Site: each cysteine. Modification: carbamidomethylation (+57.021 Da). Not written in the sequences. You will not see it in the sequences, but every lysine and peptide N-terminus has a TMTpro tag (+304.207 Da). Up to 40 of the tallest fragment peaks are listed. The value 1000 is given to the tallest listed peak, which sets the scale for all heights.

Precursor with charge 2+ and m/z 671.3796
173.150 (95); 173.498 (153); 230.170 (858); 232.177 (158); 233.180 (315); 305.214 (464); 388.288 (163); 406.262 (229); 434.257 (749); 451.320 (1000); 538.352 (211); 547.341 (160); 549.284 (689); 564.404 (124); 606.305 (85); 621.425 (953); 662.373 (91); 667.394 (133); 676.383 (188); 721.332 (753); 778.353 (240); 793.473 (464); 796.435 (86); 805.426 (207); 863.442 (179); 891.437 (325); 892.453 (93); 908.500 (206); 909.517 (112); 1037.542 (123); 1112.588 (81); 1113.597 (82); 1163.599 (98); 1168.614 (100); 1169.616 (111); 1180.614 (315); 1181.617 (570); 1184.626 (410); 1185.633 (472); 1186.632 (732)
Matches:
#1 EDGDGLK, confident, 99%
Modified residues: only the fixed ones
Chemical formula: C45[13C]14H98N10[15N]4O20
Theoretical neutral mass: 1340.7433 Da
Precursor error: +1.0 ppm
Matched intensity: 52%
Bond coverage: 6 of 6
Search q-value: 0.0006
Observed mass: 1340.745 Da
Residues the ladder does not order: none
Fragment ions:
451.320	y1
564.404	y2
621.425	y3
793.473	y5
908.500	y6
434.257	b1
549.284	b2
606.305	b3
721.332	b4
778.353	b5
891.437	b6
406.262	a1
863.442	a6
662.373	p-H2O++
305.214	whole tag

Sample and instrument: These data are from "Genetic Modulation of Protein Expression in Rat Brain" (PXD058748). Sample origin: Rattus norvegicus. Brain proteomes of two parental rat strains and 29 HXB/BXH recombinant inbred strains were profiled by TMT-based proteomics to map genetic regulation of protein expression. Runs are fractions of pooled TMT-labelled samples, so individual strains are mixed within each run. Sample details: material: whole brain. Peptides were generated by digestion with trypsin. Instrument used: Orbitrap Fusion. Fragmentation used: HCD.